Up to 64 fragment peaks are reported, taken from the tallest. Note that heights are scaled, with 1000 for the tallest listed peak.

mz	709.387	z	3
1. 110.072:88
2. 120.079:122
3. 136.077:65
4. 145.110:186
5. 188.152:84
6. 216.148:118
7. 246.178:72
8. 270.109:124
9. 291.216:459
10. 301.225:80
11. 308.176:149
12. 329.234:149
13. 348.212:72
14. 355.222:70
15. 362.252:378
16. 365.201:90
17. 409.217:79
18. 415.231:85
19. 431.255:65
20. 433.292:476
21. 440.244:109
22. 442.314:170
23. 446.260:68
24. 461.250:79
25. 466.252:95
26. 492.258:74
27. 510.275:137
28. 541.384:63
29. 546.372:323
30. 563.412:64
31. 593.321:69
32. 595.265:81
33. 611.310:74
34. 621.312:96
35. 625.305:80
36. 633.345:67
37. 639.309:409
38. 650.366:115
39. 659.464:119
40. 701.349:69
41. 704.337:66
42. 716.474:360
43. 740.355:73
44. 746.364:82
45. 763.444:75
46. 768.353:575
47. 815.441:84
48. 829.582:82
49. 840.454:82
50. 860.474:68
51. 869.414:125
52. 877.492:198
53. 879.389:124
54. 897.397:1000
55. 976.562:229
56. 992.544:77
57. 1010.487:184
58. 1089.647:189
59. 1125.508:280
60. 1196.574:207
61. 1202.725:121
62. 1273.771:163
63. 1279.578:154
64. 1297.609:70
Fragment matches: 291.216 (y1) | 362.252 (y2) | 433.292 (y3) | 546.372 (y4) | 659.464 (y5) | 716.474 (y6) | 308.176 (b1) | 409.217 (b2) | 510.275 (b3) | 639.309 (b4) | 768.353 (b5) | 897.397 (b6) | 1010.487 (b7) | 1125.508 (b8) | 1297.609 (b10) | 492.258 (b3-H2O) | 621.312 (b4-H2O) | 879.389 (b6-H2O) | 1279.578 (b10-H2O) | 740.355 (a5) | 136.077 (imm(Y)) | 145.110 (tag ion)
Sequence: [iTRAQ4plex]-YTTEEEIDATIGLIAAK[iTRAQ4plex]
Confidence: 99%
Molecular formula: C89[13C]6H156N20[15N]2O32
Calculated mass: 2125.1398 Da
Explained intensity: 57%
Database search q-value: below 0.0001
Protein match: Cysteine desulfurase IscS (iscS, A0A2W1KIH7)
Observed mass: 2125.139 Da

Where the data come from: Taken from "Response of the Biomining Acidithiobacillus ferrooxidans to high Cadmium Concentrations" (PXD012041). Sample: Acidithiobacillus ferrooxidans ATCC 53993. The peptides come from proteins digested with trypsin. Note that the instrument was TripleTOF 5600.